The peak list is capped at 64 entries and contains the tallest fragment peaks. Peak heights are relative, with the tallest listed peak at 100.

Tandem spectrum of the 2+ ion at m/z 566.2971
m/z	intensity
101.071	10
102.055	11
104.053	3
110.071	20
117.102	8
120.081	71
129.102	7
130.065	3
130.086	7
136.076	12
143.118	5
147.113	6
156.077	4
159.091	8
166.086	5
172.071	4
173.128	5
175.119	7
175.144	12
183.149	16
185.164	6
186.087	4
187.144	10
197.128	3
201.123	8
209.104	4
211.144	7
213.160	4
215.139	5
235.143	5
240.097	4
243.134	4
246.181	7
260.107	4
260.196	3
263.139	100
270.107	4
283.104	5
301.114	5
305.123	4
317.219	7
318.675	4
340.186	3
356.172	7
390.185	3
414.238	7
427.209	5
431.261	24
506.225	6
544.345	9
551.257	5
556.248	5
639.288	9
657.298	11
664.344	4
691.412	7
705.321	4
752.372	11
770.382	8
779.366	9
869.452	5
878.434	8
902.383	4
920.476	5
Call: FAHAETIVPF
Confidence: confident, 99%
Elemental formula: C55H78N12O14 | Calculated monoisotopic mass: 1130.5760 Da | Intensity explained: 51% | Bond coverage: 7 of 9 | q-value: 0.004 | Peptide ends: one end was not made by the enzyme | Order not fixed by the main ion series: F1-H3
Peak assignments: 166.086 = y1 +F, 263.139 = y2 +P, 356.172 = b3 +FAH, 427.209 = b4 +A, 556.248 = b5 +E, 657.298 = b6 +T, 770.382 = b7 +I, 869.452 = b8 +V, 639.288 = b6-H2O, 752.372 = b7-H2O, 185.164 = internal-IV-CO, 187.144 = internal-TI-CO, 197.128 = internal-VP, 209.104 = internal-AH, 213.160 = internal-IV, 215.139 = internal-TI, 102.055 = imm E, 110.071 = imm H, 120.081 = imm F

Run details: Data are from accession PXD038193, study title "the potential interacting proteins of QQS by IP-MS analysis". The sample is from Arabidopsis thaliana. Experimental condition: material: anthers; time: flower stage 12-15; genotype: wild type; extract: anti-FLAG immunoprecipitation. Proteolysis: trypsin. Acquired on LTQ with HCD.